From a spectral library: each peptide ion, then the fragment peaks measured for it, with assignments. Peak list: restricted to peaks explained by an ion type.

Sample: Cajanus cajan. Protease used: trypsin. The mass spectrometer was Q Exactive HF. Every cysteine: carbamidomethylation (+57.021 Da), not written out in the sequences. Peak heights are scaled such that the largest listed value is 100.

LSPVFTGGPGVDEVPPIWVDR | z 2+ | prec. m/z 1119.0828
159.09	7	W immonium
169.13	9	int(PV-CO)
175.12	23	y(1)+
197.13	11	int(PV)
290.15	11	y(2)+
344.20	7	int(PVF)
708.37	7	int(PPIWVD)
882.48	100	y(7)+
1110.59	25	y(9)+
1225.62	28	y(10)+
1478.76	35	y(13)+
1535.77	26	y(14)+
1592.80	36	y(15)+
1693.85	22	y(16)+
1840.93	8	y(17)+
Chance of being right: 0.99

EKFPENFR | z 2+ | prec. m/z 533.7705
158.09	3	y(1)-NH3+
175.12	14	y(1)+
240.13	35	b(2)-H2O+
258.15	9	b(2)+
305.16	2	y(2)-NH3+
322.19	3	y(2)+
331.67	9	y(5)++
341.15	4	int(PEN)
387.20	10	b(3)-H2O+
405.21	14	b(3)+
419.20	3	y(3)-NH3+
436.23	9	y(3)+
565.27	9	y(4)+
645.30	8	y(5)-NH3+
662.33	100	y(5)+
792.37	6	y(6)-NH3+
809.39	47	y(6)+
Chance of being right: 0.99